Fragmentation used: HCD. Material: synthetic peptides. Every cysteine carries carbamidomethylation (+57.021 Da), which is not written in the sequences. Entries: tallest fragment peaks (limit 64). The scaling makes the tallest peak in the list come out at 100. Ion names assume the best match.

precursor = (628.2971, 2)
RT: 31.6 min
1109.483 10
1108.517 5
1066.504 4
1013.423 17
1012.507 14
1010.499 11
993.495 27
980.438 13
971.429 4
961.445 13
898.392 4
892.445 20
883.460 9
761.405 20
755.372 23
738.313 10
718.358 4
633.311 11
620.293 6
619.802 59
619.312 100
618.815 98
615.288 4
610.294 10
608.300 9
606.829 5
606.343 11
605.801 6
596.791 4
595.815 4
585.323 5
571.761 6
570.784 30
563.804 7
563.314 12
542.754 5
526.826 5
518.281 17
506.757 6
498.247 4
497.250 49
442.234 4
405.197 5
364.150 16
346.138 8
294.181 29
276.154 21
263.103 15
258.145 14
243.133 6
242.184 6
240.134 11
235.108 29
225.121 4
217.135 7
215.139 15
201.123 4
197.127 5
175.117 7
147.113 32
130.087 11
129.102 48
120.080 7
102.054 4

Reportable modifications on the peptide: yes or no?
No, none.

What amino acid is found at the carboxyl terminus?
Lysine, symbol K.

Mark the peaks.
E immonium	102.054
F immonium	120.080
y1-H2O	129.102
y1-NH3	130.087
y1	147.113
a2	235.108
y2-H2O	258.145
b2	263.103
y2	276.154
b3-H2O	346.138
b3	364.150
y3	405.197
y8^2+	497.250
y4	518.281
y9^2+	570.784
y5	633.311
b6	738.313
y6	761.405
y7	892.445
b8	980.438
y8	993.495
b9	1109.483

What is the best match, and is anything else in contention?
{"DFTMKDIEEK": 0.99}